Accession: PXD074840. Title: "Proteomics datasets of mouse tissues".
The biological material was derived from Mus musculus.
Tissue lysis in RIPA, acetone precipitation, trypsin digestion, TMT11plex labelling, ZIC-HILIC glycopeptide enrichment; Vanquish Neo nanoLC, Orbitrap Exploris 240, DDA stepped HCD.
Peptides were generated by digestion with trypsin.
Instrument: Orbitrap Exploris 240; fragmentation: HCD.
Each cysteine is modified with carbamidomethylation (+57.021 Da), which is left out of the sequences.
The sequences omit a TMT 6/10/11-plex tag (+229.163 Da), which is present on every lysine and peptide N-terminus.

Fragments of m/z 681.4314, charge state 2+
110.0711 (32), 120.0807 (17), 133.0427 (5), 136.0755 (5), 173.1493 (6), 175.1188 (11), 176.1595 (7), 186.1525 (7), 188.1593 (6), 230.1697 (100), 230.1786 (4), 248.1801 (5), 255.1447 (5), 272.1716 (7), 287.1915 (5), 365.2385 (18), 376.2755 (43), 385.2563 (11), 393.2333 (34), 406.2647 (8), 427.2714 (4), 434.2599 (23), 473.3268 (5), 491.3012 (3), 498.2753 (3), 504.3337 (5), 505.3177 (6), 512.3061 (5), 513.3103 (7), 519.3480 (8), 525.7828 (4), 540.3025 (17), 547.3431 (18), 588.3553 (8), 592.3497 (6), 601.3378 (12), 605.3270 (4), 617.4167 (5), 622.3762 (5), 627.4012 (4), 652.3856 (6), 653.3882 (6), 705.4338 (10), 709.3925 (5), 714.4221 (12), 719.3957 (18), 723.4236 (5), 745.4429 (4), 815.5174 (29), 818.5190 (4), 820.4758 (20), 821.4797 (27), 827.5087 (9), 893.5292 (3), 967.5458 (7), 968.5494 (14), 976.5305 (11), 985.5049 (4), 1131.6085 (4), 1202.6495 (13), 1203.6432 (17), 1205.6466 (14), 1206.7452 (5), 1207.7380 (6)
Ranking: {"GFLPTLQK": 0.99}
Modifications: only the fixed ones
Chemical formula: C59[13C]8H110N12[15N]2O15
Calculated monoisotopic mass: 1360.8484 Da
Precursor error: -0.1 ppm
Cleavages seen: 6 of 7
Protein's organism: Mus musculus
Measured neutral mass: 1360.848 Da
Assigned peaks:
120.08  imm. F
230.17  intact tag
287.19  b1
376.28  y1
406.26  a2
434.26  b2
504.33  y2
519.35  a3
547.34  b3
617.42  y3
745.44  b5
815.52  y5
Likely interfering peptide: YFPAFEK (2+, m/z 680.39): y2 505.32, b2 540.30, y3 652.39, y4 723.42, y5 820.48, y6 967.55